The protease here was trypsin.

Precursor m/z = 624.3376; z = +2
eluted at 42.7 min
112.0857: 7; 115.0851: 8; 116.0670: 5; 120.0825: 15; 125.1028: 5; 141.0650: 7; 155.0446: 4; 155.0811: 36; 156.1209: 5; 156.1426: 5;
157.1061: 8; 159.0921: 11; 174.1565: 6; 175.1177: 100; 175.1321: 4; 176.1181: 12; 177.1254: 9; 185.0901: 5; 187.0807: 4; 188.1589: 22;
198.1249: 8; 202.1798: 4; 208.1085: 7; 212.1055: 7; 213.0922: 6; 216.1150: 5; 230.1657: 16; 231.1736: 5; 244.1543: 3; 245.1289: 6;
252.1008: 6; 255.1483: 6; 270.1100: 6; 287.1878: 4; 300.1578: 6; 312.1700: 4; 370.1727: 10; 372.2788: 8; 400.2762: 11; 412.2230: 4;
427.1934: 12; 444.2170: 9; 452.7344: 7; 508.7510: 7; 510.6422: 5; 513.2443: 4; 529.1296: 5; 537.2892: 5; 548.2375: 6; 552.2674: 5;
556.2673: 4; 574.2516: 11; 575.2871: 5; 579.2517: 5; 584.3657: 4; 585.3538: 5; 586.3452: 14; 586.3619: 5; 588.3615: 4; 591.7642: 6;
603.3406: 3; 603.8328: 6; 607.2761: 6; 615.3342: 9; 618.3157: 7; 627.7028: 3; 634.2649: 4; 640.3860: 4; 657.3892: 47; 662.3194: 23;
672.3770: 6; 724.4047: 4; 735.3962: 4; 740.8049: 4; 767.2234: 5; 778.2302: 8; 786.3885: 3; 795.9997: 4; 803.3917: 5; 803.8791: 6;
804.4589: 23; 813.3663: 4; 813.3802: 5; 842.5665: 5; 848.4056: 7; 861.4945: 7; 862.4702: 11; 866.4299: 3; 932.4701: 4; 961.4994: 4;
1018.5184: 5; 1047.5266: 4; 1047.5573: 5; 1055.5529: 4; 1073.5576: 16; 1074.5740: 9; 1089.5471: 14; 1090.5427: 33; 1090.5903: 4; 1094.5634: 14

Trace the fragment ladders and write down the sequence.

A precursor at m/z 624.3376 with charge 2+ means a neutral mass of 1246.661 Da.

y series, read from the C-terminus, beginning at water plus a proton (19.018):
y1 175.1177: +156.0999 = R
y 444.2170: +269.0993 = a gap of unknown composition
y 662.3194: +218.1024 = a gap that may be A + F (this step gives no order)
y 848.4056: +186.0862 = W
y 961.4994: +113.0938 = L/I
Whole peptide (MH+) minus the last y ion: 286.17 = G with the terminal +229.16

The b series goes from the N-terminus, and its starting value is a proton (1.007):
b1 287.1878: +286.1805 = G with the terminal +229.16
b2 400.2762: +113.0884 = L/I
b3 586.3619: +186.0857 = W
b4 657.3892: +71.0273 = A
b5 804.4589: +147.0697 = F
b6 861.4945: +57.0356 = G
b8 1073.5576: +212.0631 = a gap that may be D + P (this step gives no order)
Step from the final b ion to the whole peptide (MH+ - H2O): 156.10 = R

Putting the steps together: (tmt)-GLWAFG[gap 212.0631]R. This is not a full sequence. L = Leu or Ile.

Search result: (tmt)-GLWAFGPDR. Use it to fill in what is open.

The gap of 212.0631 is PD, calculated 212.080.
Peptide mass: 1246.666 Da (calculated).

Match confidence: very strong, 99%
Matched peaks:
- y1 +R, 175.1177
- y4 +GPD, 444.2170
- y6 +AF, 662.3194
- y7 +W, 848.4056
- y8 +L, 961.4994
- b1 +(tmt)-G, 287.1878
- b2 +L, 400.2762
- b3 +W, 586.3619
- b4 +A, 657.3892
- b5 +F, 804.4589
- b6 +G, 861.4945
- b8 +PD, 1073.5576
- y1-18, 157.1061
- y3-17, 370.1727
- y4-17, 427.1934
- y5-17, 574.2516
- b8-18, 1055.5529
- a2, 372.2788
- p-18^2, 615.3342
- int. GPD, 270.1100
- imm. R-17, 112.0857
- imm. F, 120.0825
- imm. W, 159.0921